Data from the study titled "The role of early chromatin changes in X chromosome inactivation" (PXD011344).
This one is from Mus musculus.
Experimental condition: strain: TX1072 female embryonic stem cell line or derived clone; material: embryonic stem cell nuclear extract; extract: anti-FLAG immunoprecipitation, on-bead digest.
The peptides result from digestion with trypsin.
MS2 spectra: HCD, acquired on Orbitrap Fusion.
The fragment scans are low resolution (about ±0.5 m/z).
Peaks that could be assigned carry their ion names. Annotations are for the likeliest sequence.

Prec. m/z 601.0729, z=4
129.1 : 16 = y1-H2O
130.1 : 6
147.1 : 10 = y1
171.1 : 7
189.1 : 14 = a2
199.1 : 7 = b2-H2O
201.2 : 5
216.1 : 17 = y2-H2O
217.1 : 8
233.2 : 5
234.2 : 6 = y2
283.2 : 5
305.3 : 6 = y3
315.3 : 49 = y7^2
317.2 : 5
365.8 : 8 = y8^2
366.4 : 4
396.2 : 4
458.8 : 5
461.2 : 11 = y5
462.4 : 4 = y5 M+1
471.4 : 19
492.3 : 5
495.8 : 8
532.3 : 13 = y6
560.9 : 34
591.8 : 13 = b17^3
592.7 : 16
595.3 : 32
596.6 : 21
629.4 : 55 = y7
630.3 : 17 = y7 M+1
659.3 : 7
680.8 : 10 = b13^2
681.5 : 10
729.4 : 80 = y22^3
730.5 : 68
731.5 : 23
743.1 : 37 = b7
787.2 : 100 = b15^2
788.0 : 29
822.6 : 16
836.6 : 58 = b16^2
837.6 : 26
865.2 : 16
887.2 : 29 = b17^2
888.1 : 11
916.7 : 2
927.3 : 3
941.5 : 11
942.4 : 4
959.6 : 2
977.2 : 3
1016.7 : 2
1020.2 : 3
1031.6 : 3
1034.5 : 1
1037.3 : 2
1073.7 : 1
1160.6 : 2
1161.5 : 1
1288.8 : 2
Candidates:
- SESVRSPGSSRTEVLVTPAGVASK	0.99
Mods: none
Formula: C100H173N31O37
Precursor error: +0.7 ppm
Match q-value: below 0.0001
Precursor neutral mass: 2400.262 Da
Residues the ladder does not order: S1-E2, S3-P7, G8-E13, V14-L15, G20-V21